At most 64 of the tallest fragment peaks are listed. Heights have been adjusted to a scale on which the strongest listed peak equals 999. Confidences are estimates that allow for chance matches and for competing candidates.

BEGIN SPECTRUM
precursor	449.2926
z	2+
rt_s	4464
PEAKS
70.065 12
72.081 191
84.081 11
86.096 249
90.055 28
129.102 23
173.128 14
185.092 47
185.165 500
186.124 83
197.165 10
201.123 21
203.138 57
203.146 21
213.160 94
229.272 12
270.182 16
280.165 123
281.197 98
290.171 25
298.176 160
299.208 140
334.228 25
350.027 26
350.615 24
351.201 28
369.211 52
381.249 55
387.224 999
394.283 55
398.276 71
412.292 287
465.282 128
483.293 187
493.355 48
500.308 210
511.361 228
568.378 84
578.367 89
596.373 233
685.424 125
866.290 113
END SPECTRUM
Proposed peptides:
- VLGKLPSLA (0.99)
Elemental formula: C42H76N10O11 | Calculated monoisotopic mass: 896.5695 Da | Mass error: +1.3 ppm | Matched intensity: 77% | Bond coverage: 7 of 8 | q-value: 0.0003 | Protein: Prolargin (Prelp, Q9JK53) | Position in protein: 141-149 | Protein's organism: Mus musculus | Neutral mass: 896.571 Da | Peptide ends: one end was not made by the enzyme
Peak identities: 70.065 [imm P], 72.081 [imm V], 84.081 [imm K-NH3], 86.096 [imm L/I], 90.055 [y(1)+], 173.128 [internal-SL-CO], 185.092 [internal-PS], 185.165 [a(2)+], 186.124 [internal-GK], 201.123 [internal-SL], 203.138 [y(2)+], 213.160 [b(2)+], 270.182 [b(3)+], 280.165 [internal-LPS-H2O], 290.171 [y(3)+], 298.176 [internal-LPS], 299.208 [internal-LGK], 369.211 [y(4)-H2O+], 381.249 [b(4)-NH3+], 387.224 [y(4)+], 398.276 [b(4)+], 412.292 [internal-LGKL], 493.355 [b(5)-H2O+], 500.308 [y(5)+], 511.361 [b(5)+], 685.424 [y(7)+]

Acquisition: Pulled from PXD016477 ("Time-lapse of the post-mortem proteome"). Taxon: Mus musculus. The sample: strain: CBB6F1; material: mandible (dentary); genotype: wild type; treatment: post-mortem at 21 °C; time: 24 h post-mortem. The proteins had been digested by trypsin. MS/MS acquired on Q Exactive.